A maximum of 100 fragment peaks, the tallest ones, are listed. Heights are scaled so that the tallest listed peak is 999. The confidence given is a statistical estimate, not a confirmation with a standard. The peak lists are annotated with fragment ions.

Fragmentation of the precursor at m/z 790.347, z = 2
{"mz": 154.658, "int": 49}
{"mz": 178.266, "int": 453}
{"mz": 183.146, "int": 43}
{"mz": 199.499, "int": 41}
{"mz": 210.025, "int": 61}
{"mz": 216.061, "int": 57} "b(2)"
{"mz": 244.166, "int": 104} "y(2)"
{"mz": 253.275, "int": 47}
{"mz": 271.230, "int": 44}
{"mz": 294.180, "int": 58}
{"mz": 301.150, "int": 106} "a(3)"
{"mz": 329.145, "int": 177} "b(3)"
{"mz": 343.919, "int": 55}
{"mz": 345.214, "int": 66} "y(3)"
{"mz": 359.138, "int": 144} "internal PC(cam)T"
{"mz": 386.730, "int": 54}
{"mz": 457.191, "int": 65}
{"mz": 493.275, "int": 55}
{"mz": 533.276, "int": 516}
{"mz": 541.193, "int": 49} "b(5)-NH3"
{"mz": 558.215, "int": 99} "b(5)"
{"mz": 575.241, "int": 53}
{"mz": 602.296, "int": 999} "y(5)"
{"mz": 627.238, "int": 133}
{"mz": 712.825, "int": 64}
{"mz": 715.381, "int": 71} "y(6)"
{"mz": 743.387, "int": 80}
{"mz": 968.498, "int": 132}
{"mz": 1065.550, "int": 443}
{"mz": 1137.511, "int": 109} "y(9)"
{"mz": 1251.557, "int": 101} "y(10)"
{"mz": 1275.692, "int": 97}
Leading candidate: (carb)-GDLNDC(cam)FIPC(cam)TPK, probability 80%

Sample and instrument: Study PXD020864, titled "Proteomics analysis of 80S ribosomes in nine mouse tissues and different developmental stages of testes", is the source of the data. The sample comes from Mus musculus. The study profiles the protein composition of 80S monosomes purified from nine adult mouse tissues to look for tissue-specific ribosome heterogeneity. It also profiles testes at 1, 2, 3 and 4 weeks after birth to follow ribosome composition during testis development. Proteins were cut into peptides with trypsin. Instrument: Orbitrap Fusion Lumos; fragmentation: HCD.